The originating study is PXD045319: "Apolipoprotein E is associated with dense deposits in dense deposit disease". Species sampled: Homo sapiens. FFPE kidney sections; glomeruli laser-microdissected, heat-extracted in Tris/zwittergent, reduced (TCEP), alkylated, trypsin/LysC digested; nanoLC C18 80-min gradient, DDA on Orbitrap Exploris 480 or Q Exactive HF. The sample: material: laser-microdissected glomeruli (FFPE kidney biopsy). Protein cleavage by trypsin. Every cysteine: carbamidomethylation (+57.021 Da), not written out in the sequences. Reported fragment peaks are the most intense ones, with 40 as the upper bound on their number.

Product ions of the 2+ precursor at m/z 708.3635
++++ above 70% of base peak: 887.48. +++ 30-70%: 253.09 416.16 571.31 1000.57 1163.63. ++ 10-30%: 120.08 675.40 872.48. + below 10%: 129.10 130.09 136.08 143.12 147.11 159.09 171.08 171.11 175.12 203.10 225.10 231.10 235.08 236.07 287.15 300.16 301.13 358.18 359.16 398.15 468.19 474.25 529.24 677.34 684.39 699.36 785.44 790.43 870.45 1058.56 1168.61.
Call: DHYLPDLHHLR
Confidence: high, 99%
Not ruled out: none in contention
Modifications: none
Elemental formula: C64H94N20O17
Mass error: +1.3 ppm
Bond coverage: 6 of 10
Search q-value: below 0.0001
Protein: Laminin subunit alpha-5 (LAMA5, O15230)
Residues: 865-875
Organism: Homo sapiens
Measured neutral mass: 1414.712 Da
Peak annotations:
- 175.12: y1
- 675.40: y5
- 790.43: y6
- 887.48: y7
- 1000.57: y8
- 1163.63: y9
- 253.09: b2
- 416.16: b3
- 529.24: b4
- 870.45: y7-NH3
- 235.08: b2-H2O
- 398.15: b3-H2O
- 225.10: a2
- 699.36: p-H2O++
- 301.13: int. HY
- 136.08: immonium Y
Further peaks fit a co-eluting peptide: TEQWSTLPPETK [z=2] - y1 147.11, b2 231.10, b3 359.16, y5 571.31, y6 684.39, y7 785.44